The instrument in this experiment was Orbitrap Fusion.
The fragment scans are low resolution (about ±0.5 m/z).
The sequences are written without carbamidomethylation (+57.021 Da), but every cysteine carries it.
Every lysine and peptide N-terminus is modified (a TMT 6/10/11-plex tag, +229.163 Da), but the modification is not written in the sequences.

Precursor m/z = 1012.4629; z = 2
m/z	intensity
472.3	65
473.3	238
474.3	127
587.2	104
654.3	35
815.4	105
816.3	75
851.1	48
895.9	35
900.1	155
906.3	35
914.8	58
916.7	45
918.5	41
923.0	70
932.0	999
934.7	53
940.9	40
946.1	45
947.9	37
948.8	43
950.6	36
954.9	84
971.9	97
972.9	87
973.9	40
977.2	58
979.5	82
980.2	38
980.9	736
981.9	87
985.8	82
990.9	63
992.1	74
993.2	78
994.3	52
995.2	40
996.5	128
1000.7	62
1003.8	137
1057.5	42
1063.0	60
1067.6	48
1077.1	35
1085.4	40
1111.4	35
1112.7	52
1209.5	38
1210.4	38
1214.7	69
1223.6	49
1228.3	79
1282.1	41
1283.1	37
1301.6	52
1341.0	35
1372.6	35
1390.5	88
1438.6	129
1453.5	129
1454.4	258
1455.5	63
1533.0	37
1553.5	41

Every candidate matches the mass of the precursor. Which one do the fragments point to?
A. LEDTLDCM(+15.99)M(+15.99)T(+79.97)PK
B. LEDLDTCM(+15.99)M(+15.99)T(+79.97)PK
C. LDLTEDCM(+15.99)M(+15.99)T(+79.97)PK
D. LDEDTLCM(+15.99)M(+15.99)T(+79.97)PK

B.

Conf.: very high
Matched peaks:
472.3 b_2
473.3 y_2
587.2 b_3
654.3 y_3
815.4 b_5
1111.4 y_7-H3PO4
1209.5 y_7
1223.6 b_8
1453.5 b_10-H3PO4
1454.4 y_10-H3PO4
1455.5 y_10-H3PO4+i